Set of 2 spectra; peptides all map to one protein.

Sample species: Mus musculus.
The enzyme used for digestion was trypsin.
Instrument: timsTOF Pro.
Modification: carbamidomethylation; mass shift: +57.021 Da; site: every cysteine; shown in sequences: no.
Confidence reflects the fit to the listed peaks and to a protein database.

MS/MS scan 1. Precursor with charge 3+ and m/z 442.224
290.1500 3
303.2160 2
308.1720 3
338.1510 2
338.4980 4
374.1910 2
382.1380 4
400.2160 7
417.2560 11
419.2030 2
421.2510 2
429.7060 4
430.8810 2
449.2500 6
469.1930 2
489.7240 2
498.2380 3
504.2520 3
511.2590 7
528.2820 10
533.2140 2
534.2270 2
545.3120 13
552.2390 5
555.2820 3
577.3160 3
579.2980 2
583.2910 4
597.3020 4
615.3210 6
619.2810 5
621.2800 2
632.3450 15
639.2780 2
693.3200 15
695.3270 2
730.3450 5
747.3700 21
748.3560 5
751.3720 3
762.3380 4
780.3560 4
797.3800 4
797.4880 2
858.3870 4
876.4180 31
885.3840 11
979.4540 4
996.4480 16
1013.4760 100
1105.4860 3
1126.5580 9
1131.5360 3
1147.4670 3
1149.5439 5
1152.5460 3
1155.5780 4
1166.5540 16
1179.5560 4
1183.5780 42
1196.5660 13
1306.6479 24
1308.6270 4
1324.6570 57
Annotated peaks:
- y2 +RK, 303.2160
- y3 +N, 417.2560
- y4 +Q, 545.3120
- y5 +S, 632.3450
- y6 +D, 747.3700
- y6 2+, 374.1910
- y7 +E, 876.4180
- y8 +H, 1013.4760
- y8 3+, 338.4980
- y9 +I, 1126.5580
- y10 +G, 1183.5780
- b4, 449.2500
- b6 +ED, 693.3200
- b7 +S, 780.3560
- y4-NH3, 528.2820
- y5-NH3, 615.3210
- y6-NH3, 730.3450
- y7-H2O 2+, 429.7060
- y8-NH3, 996.4480
- y8-H2O 2+, 498.2380
- y10-NH3, 1166.5540
- y10-H2O 2+, 583.2910
- b7-H2O, 762.3380
- parent, 1324.6570
- internal GIH, 308.1720
- internal HED, 382.1380
Match: [+27.9949]-LGIHEDSQNRK (confidence 90%)

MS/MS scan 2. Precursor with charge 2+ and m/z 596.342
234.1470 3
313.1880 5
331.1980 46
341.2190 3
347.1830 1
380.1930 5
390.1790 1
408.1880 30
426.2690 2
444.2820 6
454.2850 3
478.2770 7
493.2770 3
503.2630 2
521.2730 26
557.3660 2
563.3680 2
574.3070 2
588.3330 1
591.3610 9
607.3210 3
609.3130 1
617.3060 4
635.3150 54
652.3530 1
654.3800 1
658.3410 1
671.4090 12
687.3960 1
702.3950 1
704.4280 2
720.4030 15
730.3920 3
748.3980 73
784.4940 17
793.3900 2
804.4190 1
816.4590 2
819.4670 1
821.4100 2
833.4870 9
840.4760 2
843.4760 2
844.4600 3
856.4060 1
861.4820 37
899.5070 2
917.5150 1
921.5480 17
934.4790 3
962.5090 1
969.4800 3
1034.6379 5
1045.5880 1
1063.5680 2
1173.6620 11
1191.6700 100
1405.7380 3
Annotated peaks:
- y2 +SK, 234.1470
- y3 +P, 331.1980
- y4 +I, 444.2820
- y5 +L, 557.3660
- y6 +N, 671.4090
- y7 +I, 784.4940
- y8 +H, 921.5480
- y9 +L, 1034.6379
- b3 +[+27.9949]-ELH, 408.1880
- b4 +I, 521.2730
- b5 +N, 635.3150
- b6 +L, 748.3980
- b7 +I, 861.4820
- y3-H2O, 313.1880
- y4-H2O, 426.2690
- y6-NH3, 654.3800
- b3-H2O, 390.1790
- b4-H2O, 503.2630
- b5-H2O, 617.3060
- b6-H2O, 730.3920
- b7-H2O, 843.4760
- b7-NH3, 844.4600
- a3, 380.1930
- a4, 493.2770
- a5, 607.3210
- a6, 720.4030
- a7, 833.4870
- parent, 1191.6700
- internal INL, 341.2190
- internal LHIN, 478.2770
Match: [+27.9949]-ELHINLIPSK (confidence 85%); else other (confidence 15%)

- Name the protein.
  Heat shock protein HSP 90-alpha (Hsp90aa1, P07901).

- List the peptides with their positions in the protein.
  ELHINLIPSK (75-84), LGIHEDSQNRK (448-458).

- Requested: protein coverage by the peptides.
  Of the 733 residues in the protein, the peptides cover 21, or 3%.